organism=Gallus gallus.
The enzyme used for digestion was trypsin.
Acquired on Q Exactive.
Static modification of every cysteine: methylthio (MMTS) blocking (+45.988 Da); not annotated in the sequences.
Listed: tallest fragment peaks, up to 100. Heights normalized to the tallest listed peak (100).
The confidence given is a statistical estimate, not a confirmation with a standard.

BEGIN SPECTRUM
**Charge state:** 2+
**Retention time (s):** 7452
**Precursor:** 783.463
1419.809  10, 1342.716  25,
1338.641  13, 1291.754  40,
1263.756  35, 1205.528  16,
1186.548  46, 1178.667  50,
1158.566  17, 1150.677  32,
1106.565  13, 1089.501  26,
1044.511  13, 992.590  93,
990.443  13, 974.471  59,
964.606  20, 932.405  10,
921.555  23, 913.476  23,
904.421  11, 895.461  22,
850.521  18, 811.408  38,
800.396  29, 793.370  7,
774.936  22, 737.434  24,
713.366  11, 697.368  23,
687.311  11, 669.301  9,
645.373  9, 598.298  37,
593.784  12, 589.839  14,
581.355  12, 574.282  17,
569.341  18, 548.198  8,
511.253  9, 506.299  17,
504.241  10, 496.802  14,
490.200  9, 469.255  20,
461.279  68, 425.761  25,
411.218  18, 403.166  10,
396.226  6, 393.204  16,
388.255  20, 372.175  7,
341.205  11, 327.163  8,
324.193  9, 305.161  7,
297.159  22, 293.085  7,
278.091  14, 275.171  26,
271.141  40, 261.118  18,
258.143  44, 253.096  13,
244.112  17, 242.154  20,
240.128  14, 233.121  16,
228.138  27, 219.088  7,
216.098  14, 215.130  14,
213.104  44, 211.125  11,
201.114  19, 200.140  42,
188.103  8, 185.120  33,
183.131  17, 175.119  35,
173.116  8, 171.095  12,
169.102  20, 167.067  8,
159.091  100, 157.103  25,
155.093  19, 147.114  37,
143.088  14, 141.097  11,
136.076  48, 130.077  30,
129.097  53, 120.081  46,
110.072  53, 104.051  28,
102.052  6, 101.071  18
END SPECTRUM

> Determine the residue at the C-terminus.
It is lysine (K).

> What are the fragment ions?
W immonium = 159.09 | b10+ = 992.59 | b9++ = 461.28 | b11+ = 1178.67 | y2-NH3+ = 258.14 | b12+ = 1291.75 | y1+ = 147.11 | a12+ = 1263.76 | a11+ = 1150.68 | y2+ = 275.17 | b8++ = 425.76 | b7+ = 737.43 | b9+ = 921.56 | y3+ = 388.26 | Q immonium = 101.07 | b8+ = 850.52 | b5+ = 569.34 | b11++ = 589.84 | b10++ = 496.80 | b13+ = 1419.81 | y5+ = 645.37

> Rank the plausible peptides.
#1 RVEALPAIAAWIQK: high

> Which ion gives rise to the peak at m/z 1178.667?
Assignment for m/z 1178.667: b11+, i.e. the first 11 residues (RVEALPAIAAW), charge 1+.

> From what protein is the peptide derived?
Hematopoietic prostaglandin D synthase (HPGDS, O73888), residues 180 to 193.

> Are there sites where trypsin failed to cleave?
1, after R1.